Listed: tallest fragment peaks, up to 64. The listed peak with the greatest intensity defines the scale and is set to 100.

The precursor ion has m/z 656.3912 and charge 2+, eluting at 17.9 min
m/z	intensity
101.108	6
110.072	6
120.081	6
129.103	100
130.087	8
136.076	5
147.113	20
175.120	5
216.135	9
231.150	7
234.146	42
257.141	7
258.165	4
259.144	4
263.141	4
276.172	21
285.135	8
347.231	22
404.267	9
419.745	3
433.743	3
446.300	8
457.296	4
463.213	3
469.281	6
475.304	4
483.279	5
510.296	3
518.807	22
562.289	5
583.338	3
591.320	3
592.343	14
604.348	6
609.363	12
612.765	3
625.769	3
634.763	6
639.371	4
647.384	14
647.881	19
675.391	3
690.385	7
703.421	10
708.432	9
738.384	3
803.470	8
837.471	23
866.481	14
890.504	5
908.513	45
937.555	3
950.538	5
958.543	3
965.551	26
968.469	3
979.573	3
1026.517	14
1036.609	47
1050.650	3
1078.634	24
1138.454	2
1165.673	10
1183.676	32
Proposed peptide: KFKAEVYVLSK (99%)
Formula: C63H102N14O16
Theoretical neutral mass: 1310.7598 Da
Mass error: +6.1 ppm
Intensity explained: 84%
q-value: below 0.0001
Source protein: Elongation factor Tu (tuf, Q727D5)
Protein positions: 307-317
Organism: Nitratidesulfovibrio vulgaris
Fragment annotation:
mz,ion
101.108,a1
120.081,immonium F
129.103,y1-H2O
130.087,y1-NH3
136.076,immonium Y
147.113,y1
216.135,y2-H2O
234.146,y2
258.165,b2-H2O
259.144,b2-NH3
263.141,internal-VY
276.172,b2
347.231,y3
404.267,b3
433.743,b7²⁺
446.300,y4
457.296,b4-H2O
475.304,b4
483.279,b8²⁺
510.296,y9-NH3²⁺
518.807,y9²⁺
583.338,b10²⁺
592.343,y10²⁺
604.348,b5
609.363,y5
647.384,parent-H2O²⁺
647.881,parent-NH3²⁺
703.421,b6
708.432,y6
837.471,y7
866.481,b7
890.504,y8-H2O
908.513,y8
937.555,a8
965.551,b8
1036.609,y9
1078.634,b9
1165.673,b10
1183.676,y10

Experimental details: Species in the dataset: Nitratidesulfovibrio vulgaris str. Hildenborough and Methanococcus maripaludis S2. Experimental condition: material: whole cells; medium: CCMA medium, anaerobic, 37 °C; time: stationary phase. Peptides were generated by digestion with trypsin. Acquired on Orbitrap Exploris 480 with HCD.